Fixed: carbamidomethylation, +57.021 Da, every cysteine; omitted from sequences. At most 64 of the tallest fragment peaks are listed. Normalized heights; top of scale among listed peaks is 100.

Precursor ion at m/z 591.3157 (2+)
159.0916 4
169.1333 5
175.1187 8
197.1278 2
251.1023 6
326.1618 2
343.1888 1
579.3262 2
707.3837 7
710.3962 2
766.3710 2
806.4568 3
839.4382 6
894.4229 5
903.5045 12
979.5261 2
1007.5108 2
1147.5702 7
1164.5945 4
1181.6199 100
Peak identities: y1 at 175.1187, y5 at 710.3962, y6 at 839.4382, b2 at 343.1888, b5 at 766.3710, b6 at 894.4229, b7 at 1007.5108, b2-NH3 at 326.1618, parent at 1181.6199, imm. W at 159.0916
Sequences that fit:
1. WREFFQIR (confidence 0.99)
Formula: C57H80N16O12
Theoretical neutral mass: 1180.6142 Da
Bond coverage: 5 of 7
From protein: Acetyl-CoA carboxylase (pod-2, H2L0M0)
Species: Caenorhabditis elegans
Precursor neutral mass: 1180.617 Da
Residues whose order the peaks leave open: W1-R2

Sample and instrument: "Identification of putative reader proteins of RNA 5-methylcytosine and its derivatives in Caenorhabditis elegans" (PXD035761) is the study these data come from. Sample from Caenorhabditis elegans. Sample conditions: material: whole worm lysate, RNA bait pulldown; time: gravid adult; medium: NGM plates with E. coli HB101. Digest: trypsin. Acquisition instrument: Q Exactive. These are deconvoluted peaks, so an ion of higher charge, the precursor included, can appear at its 1+ m/z.